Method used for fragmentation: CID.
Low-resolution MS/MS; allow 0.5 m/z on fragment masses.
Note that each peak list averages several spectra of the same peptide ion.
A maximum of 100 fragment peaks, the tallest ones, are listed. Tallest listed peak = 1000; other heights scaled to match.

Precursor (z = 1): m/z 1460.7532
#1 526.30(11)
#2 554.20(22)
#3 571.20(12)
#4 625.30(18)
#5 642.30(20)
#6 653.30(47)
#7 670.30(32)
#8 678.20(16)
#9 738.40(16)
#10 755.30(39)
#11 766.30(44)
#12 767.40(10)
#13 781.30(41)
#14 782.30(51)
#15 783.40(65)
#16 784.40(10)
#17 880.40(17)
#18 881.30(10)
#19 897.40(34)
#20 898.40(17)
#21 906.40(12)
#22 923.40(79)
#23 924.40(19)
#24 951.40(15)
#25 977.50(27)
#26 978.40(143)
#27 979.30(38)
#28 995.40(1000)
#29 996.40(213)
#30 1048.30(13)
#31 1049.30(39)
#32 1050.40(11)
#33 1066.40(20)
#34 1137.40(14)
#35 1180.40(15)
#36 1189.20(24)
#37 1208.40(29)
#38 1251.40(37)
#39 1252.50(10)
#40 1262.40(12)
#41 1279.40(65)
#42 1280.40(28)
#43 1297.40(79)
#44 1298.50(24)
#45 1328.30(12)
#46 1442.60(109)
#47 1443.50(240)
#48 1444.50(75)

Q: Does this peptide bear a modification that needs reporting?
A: No, none to report.

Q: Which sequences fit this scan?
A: RDWLVIPDAAAAY (confidence 99%)

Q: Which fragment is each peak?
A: b8 at 995.40; precursor-NH3 at 1443.50; b8 M+1 at 996.40; b8-NH3 at 978.40; precursor-H2O at 1442.60; b8-NH3 M+1 at 979.30